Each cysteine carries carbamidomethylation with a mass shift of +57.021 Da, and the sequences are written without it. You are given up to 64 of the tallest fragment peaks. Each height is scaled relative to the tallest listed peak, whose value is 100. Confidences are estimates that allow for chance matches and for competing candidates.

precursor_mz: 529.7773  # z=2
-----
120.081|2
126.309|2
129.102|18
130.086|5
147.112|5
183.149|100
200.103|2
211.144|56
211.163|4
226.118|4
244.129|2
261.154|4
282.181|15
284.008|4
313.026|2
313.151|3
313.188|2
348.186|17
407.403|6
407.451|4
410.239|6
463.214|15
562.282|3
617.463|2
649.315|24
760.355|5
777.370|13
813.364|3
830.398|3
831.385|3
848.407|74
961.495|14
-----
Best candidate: PLAQSVDSNK - high, 99%
PTMs: none | Chemical formula: C44H75N13O17 | Calculated monoisotopic mass: 1057.5404 Da | Error: -0.3 ppm | Explained intensity: 91% | Bonds covered: 9 of 9 | Protein: FAD-dependent oxidoreductase domain-containing protein 2 (FOXRED2, Q8IWF2) | Organism: Homo sapiens | Measured neutral mass: 1057.540 Da
Fragment annotation:
* 129.102 = y1-H2O
* 130.086 = y1-NH3
* 147.112 = y1
* 183.149 = a2
* 200.103 = int AQ
* 211.144 = b2
* 244.129 = y2-NH3
* 261.154 = y2
* 282.181 = b3
* 313.188 = int LAQ
* 348.186 = y3
* 410.239 = b4
* 463.214 = y4
* 562.282 = y5
* 649.315 = y6
* 760.355 = y7-NH3
* 777.370 = y7
* 830.398 = y8-H2O
* 831.385 = y8-NH3
* 848.407 = y8
* 961.495 = y9

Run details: The origin of the sample is Homo sapiens. Spectra were acquired by HCD fragmentation.